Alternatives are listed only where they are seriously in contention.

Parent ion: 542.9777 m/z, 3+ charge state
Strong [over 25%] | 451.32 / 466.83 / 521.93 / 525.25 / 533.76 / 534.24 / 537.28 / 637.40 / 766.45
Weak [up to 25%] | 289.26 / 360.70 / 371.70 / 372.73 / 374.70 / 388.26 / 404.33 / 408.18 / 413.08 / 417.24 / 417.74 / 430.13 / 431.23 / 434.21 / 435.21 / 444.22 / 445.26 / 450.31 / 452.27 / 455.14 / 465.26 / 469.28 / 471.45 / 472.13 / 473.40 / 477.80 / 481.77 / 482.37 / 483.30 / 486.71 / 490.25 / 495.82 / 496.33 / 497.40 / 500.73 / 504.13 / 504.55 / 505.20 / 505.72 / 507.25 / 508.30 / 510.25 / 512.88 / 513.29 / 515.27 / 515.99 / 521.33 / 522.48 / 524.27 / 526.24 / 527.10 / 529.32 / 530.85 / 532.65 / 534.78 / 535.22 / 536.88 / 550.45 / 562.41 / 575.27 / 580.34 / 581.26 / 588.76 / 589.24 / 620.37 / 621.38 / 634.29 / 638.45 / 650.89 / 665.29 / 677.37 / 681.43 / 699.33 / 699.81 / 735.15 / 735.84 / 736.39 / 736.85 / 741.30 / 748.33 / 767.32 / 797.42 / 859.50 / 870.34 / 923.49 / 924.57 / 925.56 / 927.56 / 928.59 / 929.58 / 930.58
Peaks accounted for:
y_1	451.32
y_2	580.34
y_3	637.40
y_4	766.45
y_7^2	533.76
b_2	562.41
b_3	677.37
b_6^2	495.82
b_8^2	588.76
y_3-NH3	620.37
y_6-H2O^2	466.83
a_2	534.24
b_7^2 or y_7-H2O^2	524.27
y_1 13C	452.27
y_2 13C	581.26
y_3 13C	638.45
y_4 13C	767.32
Possible identities:
1. EK[+304.2071]DALEGEK[+304.2071] | probable, 95%
Elemental formula: C58[13C]14H121N13[15N]4O24
Bonds covered: 6 of 8
Protein match: Structural maintenance of chromosomes protein 4 (SMC4, Q9NTJ3)
Protein positions: 294-302
Species: Homo sapiens

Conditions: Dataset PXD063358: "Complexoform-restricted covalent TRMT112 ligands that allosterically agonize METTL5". The sample analysed here came from Homo sapiens. Recorded for this sample: strain: Ramos; material: cells; extract: streptavidin enrichment of probe-labelled proteins (protein-directed ABPP); method: TMT multiplex, MS3, Orbitrap; multiplexed conditions: DMSO or competitors FWG-1A, FWG-1B, FWG-2A, FWG-2B (50 µM, 3 h) followed by alkyne probes FWG-3A, FWG-3B, FWG-4A, FWG-4B (10 µM, 1 h); fraction: 03. The digesting enzyme was trypsin. Fragmentation mode: CID. Fragment masses are of low resolution, good to about 0.5 m/z.